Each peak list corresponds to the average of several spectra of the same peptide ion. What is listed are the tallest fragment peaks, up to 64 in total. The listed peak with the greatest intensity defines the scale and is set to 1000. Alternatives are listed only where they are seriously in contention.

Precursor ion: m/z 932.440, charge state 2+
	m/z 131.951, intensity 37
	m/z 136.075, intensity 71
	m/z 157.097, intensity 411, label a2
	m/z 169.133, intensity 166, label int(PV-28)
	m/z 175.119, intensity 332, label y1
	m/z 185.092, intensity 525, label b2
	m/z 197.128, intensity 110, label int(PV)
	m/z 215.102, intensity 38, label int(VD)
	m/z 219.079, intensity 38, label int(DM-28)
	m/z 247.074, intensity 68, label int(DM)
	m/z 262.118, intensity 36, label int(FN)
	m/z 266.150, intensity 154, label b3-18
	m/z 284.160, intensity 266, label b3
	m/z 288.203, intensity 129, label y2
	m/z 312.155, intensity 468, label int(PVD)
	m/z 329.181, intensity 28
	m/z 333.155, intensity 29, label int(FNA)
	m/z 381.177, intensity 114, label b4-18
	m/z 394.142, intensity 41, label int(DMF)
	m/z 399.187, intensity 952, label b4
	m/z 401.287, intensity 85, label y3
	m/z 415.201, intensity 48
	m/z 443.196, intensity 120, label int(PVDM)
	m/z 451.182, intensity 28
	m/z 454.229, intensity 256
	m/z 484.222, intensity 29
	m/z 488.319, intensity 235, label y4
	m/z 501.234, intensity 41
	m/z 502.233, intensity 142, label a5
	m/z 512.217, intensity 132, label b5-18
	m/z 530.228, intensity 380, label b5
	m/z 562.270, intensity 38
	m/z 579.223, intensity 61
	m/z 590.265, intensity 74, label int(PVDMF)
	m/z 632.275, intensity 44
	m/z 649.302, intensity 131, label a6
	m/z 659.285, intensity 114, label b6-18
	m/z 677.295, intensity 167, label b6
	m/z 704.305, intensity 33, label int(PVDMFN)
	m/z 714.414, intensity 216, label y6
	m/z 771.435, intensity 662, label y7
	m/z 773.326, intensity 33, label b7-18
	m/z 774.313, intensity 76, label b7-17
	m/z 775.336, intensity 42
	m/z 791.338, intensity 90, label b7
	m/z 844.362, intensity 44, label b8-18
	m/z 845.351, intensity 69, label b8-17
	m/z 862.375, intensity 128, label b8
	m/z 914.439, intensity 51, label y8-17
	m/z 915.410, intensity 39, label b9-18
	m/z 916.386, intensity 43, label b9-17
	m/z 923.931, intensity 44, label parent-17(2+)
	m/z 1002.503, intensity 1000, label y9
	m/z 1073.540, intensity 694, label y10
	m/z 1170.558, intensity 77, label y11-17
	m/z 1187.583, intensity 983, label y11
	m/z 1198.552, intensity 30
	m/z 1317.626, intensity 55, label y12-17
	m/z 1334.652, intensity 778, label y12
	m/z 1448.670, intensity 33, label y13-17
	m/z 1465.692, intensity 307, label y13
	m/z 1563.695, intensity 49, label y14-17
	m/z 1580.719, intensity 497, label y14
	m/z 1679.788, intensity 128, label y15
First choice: SPVDMFNAAC(+57.02)GPESLIR
Confidence: 99%
Modified residues: carbamidomethylation on C10 | Explained intensity: 94% | Protein match: Inner membrane protein YagU (yagU, P0AAA1) | Order not fixed by the main ion series: S1-P2, A9-C10, P12-E13

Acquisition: This sample is of Escherichia coli origin. Fragment ions were generated by HCD.